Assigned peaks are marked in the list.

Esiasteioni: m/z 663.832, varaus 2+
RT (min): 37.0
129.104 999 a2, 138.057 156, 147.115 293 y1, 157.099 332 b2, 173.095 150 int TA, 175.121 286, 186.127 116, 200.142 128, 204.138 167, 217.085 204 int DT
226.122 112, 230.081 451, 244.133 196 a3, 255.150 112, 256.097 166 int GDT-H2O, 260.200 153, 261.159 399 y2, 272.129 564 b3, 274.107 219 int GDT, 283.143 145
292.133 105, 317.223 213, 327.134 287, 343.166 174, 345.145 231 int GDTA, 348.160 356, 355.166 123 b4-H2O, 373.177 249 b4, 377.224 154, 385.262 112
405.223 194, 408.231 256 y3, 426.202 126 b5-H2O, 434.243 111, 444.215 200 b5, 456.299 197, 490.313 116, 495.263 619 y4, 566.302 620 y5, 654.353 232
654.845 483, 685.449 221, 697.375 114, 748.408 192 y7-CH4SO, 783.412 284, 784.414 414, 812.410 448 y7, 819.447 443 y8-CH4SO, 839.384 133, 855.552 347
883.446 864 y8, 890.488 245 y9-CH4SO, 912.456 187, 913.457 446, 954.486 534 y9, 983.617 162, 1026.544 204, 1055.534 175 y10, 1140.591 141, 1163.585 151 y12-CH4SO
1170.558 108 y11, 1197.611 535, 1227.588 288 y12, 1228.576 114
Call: VGDTAAM[Oxidation]VASFNK (secure)
Formula: C56H91N15O20S
Calculated monoisotopic mass: 1325.6286 Da
Bonds covered: 11 of 12
Neutral mass: 1325.649 Da
Residues the ladder does not order: M7-V8

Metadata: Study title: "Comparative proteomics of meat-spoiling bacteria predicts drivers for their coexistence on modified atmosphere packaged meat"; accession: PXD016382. Sample conditions: material: bacterial cells; medium: meat simulation medium; time: exponential growth phase. The protease here was trypsin. Recorded with HCD fragmentation (instrument: Q Exactive HF-X).